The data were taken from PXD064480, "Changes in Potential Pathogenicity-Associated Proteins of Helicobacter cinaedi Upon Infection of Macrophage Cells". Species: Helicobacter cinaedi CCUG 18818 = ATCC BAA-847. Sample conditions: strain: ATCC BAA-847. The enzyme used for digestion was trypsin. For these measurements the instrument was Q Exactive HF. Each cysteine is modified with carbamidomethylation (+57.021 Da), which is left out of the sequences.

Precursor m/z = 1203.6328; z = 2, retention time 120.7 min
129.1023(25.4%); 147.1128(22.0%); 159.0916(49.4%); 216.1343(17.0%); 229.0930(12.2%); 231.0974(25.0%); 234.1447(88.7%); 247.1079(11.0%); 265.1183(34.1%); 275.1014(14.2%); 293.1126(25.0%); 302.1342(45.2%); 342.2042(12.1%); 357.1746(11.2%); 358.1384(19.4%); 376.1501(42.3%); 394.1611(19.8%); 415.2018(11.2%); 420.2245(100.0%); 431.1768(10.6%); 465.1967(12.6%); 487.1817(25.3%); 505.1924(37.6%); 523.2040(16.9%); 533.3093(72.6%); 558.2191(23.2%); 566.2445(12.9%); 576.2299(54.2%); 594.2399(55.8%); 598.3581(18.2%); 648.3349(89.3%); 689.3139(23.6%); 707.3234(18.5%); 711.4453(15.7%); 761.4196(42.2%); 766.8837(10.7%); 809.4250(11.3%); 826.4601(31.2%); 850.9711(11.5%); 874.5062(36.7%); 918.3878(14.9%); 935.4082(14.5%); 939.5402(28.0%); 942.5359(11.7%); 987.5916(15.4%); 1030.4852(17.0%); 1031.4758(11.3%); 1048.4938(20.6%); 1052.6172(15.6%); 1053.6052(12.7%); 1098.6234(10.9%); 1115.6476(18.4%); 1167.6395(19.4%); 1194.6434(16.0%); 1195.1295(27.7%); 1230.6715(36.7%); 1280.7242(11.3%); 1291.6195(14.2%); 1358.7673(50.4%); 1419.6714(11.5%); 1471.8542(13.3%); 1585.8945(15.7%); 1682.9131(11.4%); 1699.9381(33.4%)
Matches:
- EYTEAINNIKDQLLIDLWSK (0.99)
Theoretical neutral mass: 2405.2478 Da
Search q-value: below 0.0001
Neutral mass: 2405.251 Da
Residues the ladder does not order: E1-Y2
Peak annotations: 129.1023 y1-H2O, 147.1128 y1, 159.0916 immonium W, 216.1343 y2-H2O, 229.0930 internal NN, 231.0974 internal TE, 234.1447 y2, 265.1183 a2, 275.1014 b2-H2O, 293.1126 b2, 302.1342 internal TEA, 342.2042 internal LID, 357.1746 internal DQL, 376.1501 b3-H2O, 394.1611 b3, 420.2245 y3, 465.1967 internal YTEA, 505.1924 b4-H2O, 523.2040 b4, 533.3093 y4, 566.2445 a5, 576.2299 b5-H2O, 594.2399 b5, 648.3349 y5, 689.3139 b6-H2O, 707.3234 b6, 761.4196 y6, 766.8837 b13++, 874.5062 y7, 918.3878 b8-NH3, 935.4082 b8, 942.5359 y16++, 987.5916 y8, 1030.4852 b9-H2O, 1031.4758 b9-NH3, 1048.4938 b9, 1098.6234 y9-NH3, 1115.6476 y9, 1230.6715 y10, 1291.6195 b11, 1358.7673 y11, 1419.6714 b12, 1471.8542 y12, 1585.8945 y13, 1682.9131 y14-NH3, 1699.9381 y14